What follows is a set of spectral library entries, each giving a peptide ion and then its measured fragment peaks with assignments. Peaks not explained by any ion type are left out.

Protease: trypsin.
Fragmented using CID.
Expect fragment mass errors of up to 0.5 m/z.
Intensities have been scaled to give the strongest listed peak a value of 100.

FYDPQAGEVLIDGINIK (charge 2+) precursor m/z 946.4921
[659.29,19] = y6
[734.01,100] = y14++
[772.46,15] = y7
[791.42,26] = y15++
[872.95,13] = y16++
[885.49,24] = y8
[886.68,12] = y8 isotope
[984.61,22] = y9
[1007.41,15] = b9
[1008.41,11] = b9 isotope
[1170.61,22] = y11
[1171.58,12] = y11 isotope
[1233.58,16] = b11
[1241.65,16] = y12
[1466.65,11] = y14
Probability: 0.99

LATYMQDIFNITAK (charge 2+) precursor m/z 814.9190
[693.37,32] = y6
[722.91,39] = y12++
[805.61,100] = precursor-H2O++
[921.45,30] = y8
[1049.45,48] = y9
[1180.55,26] = y10
[1310.61,17] = b11
Probability: 0.99

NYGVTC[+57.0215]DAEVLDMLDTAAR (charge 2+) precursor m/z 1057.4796
[533.22,14] = y5
[646.24,20] = y6
[777.43,33] = y7
[892.36,68] = y8
[893.39,18] = y8 isotope
[919.01,18] = y17++
[1000.63,22] = y18++
[1005.49,100] = y9
[1006.45,32] = y9 isotope
[1010.36,13] = b9
[1104.43,43] = y10
[1105.47,19] = y10 isotope
[1109.48,21] = b10
[1222.45,15] = b11
[1233.58,31] = y11
[1304.60,19] = y12
[1337.45,13] = b12
[1419.70,17] = y13
[1579.70,26] = y14
[1581.67,15] = b14
[1680.70,45] = y15
[1681.73,32] = y15 isotope
Probability: 0.99